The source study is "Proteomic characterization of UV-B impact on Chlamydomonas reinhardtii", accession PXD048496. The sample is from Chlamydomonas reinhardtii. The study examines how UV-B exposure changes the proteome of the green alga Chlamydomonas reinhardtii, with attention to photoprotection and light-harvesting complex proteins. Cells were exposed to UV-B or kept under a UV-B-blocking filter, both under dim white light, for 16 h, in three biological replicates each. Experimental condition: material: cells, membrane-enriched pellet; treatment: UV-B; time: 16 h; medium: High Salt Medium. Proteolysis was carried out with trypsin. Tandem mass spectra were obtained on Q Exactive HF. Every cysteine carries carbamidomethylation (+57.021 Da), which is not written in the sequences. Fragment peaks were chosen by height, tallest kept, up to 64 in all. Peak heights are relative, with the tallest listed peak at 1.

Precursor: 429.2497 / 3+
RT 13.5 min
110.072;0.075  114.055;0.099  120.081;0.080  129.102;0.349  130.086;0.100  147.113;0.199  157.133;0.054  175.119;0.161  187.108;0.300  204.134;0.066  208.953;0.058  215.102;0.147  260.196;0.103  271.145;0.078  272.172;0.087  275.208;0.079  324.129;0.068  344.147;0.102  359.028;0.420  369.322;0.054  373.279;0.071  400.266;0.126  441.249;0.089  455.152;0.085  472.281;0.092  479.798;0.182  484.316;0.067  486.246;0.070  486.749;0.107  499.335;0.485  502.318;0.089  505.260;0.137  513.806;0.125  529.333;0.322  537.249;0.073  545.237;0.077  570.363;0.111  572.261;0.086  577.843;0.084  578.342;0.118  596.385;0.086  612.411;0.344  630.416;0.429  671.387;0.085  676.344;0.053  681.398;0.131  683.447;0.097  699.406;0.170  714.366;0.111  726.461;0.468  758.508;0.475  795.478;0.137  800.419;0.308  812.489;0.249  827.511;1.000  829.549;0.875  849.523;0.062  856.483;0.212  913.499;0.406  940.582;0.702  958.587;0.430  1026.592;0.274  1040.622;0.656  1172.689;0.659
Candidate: (+42.01)-ADVEAKKEIIK, high
Modifications: acetylation on the N-terminus; Elemental formula: C57H100N14O19; Mass error: -1.3 ppm; Share of listed intensity explained: 51%; Bond coverage: 10 of 10; Source protein: adenine phosphoribosyltransferase (CHLRE_17g704850v5, A8IPS8); Protein's organism: Chlamydomonas reinhardtii
Fragment annotation:
b1+ 114.055
y1-H2O+ 129.102
y1-NH3+ 130.086
y1+ 147.113
int(DV-CO) 187.108
int(DV) 215.102
y2+ 260.196
int(DVE) 344.147
y3+ 373.279
y8++ 479.798
y4-H2O+ 484.316
y4+ 502.318
b9-NH3++ 505.260
y9++ 529.333
y10-H2O++ 577.843
y10-NH3++ 578.342
y5-H2O+ 612.411
y5+ 630.416
y6+ 758.508
y7+ 829.549
y8-H2O+ 940.582
y8+ 958.587
y9-NH3+ 1040.622
y10+ 1172.689